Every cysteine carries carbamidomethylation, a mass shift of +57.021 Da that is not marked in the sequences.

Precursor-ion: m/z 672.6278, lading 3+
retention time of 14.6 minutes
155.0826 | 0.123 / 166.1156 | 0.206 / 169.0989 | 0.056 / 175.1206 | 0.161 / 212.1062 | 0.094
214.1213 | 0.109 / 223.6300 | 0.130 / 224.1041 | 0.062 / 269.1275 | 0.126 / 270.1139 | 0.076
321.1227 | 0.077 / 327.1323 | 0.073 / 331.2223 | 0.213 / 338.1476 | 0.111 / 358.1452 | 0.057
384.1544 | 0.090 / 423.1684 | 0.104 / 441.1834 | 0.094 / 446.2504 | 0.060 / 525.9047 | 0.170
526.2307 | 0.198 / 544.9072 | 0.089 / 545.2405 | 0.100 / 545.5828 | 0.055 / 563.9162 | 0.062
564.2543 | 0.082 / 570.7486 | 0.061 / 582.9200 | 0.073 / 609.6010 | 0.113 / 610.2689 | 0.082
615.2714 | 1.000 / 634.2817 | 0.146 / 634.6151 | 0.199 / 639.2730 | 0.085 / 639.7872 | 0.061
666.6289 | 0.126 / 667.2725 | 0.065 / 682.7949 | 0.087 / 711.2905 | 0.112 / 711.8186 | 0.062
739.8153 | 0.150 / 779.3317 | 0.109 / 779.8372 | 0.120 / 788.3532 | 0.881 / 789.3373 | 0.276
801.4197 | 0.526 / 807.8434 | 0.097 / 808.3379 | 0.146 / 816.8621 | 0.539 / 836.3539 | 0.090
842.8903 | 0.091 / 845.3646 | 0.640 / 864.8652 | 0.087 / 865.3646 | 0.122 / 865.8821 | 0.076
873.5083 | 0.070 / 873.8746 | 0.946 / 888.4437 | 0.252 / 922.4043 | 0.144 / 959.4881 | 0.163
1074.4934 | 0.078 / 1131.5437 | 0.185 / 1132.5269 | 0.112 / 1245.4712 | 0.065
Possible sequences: {"DGPGGGPGGSHMGGNYGDDRR": "99%"}
Modifications: none | Elemental formula: C79H118N30O31S | Monoisotopic mass: 2014.8300 Da | Precursor mass error: +15.6 ppm | Cleavages seen: 13 of 20 | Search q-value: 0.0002 | From protein: RNA-binding protein FUS (FUS, P35637) | Residues: 453-473 | Species: Homo sapiens | Neutral mass: 2014.862 Da | Residues the ladder does not order: M12-D18
Peak assignments:
| m/z | ion |
|---|---|
| 155.0826 | int(GP) |
| 166.1156 | y2(2+) |
| 175.1206 | y1 |
| 212.1062 | int(GPG) |
| 223.6300 | y3(2+) |
| 269.1275 | int(GPGG) |
| 270.1139 | b3 |
| 327.1323 | b4 |
| 331.2223 | y2 |
| 384.1544 | b5 |
| 423.1684 | b6-H2O |
| 441.1834 | b6 |
| 446.2504 | y3 |
| 570.7486 | y10(2+) |
| 582.9200 | y18(3+) |
| 615.2714 | y19(3+) |
| 634.2817 | y20(3+) |
| 634.6151 | y20(3+) isotope |
| 639.2730 | y11(2+) |
| 666.6289 | precursor-H2O(3+) |
| 682.7949 | y12(2+) |
| 739.8153 | y14(2+) |
| 779.3317 | y15-H2O(2+) |
| 779.8372 | y15-NH3(2+) |
| 788.3532 | y15(2+) |
| 807.8434 | y16-H2O(2+) |
| 808.3379 | y16-NH3(2+) |
| 816.8621 | y16(2+) |
| 836.3539 | y17-H2O(2+) |
| 845.3646 | y17(2+) |
| 864.8652 | y18-H2O(2+) |
| 865.3646 | y18-NH3(2+) |
| 873.8746 | y18(2+) |
| 922.4043 | y19(2+) |

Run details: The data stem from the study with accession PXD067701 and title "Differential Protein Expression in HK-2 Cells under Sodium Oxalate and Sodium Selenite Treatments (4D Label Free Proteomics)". Sample organism: Homo sapiens. Sample details: strain: HK-2; material: cells. enzyme=trypsin. For these measurements the instrument was Q Exactive and fragmentation was done by HCD.